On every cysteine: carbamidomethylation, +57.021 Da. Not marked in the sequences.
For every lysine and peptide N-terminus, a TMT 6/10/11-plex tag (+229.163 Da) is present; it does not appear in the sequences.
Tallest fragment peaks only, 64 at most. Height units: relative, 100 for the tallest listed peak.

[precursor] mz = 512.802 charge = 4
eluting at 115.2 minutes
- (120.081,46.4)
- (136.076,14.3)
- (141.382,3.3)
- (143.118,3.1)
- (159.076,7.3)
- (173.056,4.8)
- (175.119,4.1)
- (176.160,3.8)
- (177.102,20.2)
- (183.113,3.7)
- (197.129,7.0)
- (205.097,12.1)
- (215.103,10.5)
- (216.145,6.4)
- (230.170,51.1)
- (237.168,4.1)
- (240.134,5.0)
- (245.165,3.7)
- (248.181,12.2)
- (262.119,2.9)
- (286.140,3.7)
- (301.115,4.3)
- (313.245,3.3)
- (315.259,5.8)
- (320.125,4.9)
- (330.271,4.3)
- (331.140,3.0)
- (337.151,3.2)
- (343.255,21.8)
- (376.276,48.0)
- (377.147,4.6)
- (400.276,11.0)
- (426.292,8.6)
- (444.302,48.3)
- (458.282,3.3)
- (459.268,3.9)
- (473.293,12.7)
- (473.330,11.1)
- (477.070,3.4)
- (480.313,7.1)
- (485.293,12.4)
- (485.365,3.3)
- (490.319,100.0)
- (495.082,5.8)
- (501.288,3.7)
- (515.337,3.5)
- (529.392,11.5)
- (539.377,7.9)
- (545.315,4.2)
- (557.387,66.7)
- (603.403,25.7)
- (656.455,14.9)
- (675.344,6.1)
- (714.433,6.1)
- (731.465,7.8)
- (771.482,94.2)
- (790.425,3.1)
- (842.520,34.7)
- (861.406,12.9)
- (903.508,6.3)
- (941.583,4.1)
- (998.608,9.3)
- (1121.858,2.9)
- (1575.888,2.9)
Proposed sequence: LTIVDAVGFGDQINK
Chance of being right: 0.99
Other possibilities: none in contention
Mods: only the fixed ones; Calculated mass: 2047.1719 Da; Cleavages seen: 13 of 14
Peaks accounted for:
120.081 imm. F
173.056 int(GD)
177.102 int(GF-CO)
205.097 int(GF)
215.103 int(VD)
230.170 cleaved tag
262.119 int(GFG)
286.140 int(VDA)
301.115 int(GDQ)
315.259 a1
320.125 int(FGD)
343.255 b1
376.276 y1
377.147 int(GFGD)
426.292 b2-H2O
444.302 b2
473.293 y2-NH3
490.319 y2
529.392 a3
539.377 b3-H2O
557.387 b3
603.403 y3
656.455 b4
714.433 y4-NH3
731.465 y4
771.482 b5
842.520 b6
903.508 y6
941.583 b7
998.608 b8

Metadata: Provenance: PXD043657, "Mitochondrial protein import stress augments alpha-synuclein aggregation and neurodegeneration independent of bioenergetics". Sample source (organism): Mus musculus. Recorded for this sample: material: spinal cord, Triton X-100 insoluble fraction; extract: 0.5% Triton X-100 insoluble fraction. The peptides come from proteins digested with trypsin. Which instrument? Orbitrap Fusion Lumos.